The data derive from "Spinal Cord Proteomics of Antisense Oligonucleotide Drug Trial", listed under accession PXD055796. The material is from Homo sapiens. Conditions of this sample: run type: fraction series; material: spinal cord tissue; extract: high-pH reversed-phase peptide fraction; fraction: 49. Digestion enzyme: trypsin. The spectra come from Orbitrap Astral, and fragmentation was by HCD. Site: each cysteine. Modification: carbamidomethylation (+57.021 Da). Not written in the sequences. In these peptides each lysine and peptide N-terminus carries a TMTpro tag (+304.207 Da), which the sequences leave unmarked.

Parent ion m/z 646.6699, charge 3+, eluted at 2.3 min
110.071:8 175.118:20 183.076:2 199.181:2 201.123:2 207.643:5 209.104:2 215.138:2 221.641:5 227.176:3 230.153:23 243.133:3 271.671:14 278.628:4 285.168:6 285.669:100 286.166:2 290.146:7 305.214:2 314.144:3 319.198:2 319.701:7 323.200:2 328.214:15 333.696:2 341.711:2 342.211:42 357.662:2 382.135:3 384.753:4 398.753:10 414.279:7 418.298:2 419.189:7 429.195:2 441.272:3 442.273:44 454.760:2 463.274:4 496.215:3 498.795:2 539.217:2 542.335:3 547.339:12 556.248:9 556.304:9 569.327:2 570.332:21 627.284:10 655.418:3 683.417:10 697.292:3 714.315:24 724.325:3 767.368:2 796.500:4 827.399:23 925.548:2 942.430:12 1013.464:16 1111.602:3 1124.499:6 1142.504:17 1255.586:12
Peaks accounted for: {"175.12": "y1", "290.15": "y2", "419.19": "y3", "556.25": "y4", "278.63": "y4++", "627.28": "y5", "314.14": "y5++", "714.32": "y6", "357.66": "y6++", "827.40": "y7", "942.43": "y8", "1013.46": "y9", "1142.50": "y10", "1255.59": "y11", "442.27": "b1", "221.64": "b1++", "570.33": "b2", "285.67": "b2++", "683.42": "b3", "342.21": "b3++", "796.50": "b4", "398.75": "b4++", "925.55": "b5", "463.27": "b5++", "498.80": "b6++", "1111.60": "b7", "556.30": "b7++", "539.22": "y4-NH3", "697.29": "y6-NH3", "1124.50": "y10-H2O", "333.70": "b3-NH3++", "454.76": "b5-NH3++", "414.28": "a1", "542.34": "a2", "655.42": "a3", "199.18": "int LL-CO", "201.12": "int IS", "209.10": "int AH", "215.14": "int LE-CO", "227.18": "int LL", "243.13": "int LE", "382.14": "int HED", "429.20": "int LEAD", "110.07": "H immonium", "305.21": "cleaved tag"}
Best match: HQLLEADISAHEDR
Chance of being right: 0.99
Modifications: only the fixed ones
Calculated mass: 1936.9927 Da
Error: -2.5 ppm
Protein: Spectrin alpha chain, non-erythrocytic 1 (SPTAN1, Q13813)
Species: Homo sapiens
Observed mass: 1936.988 Da
Residues the ladder does not order: none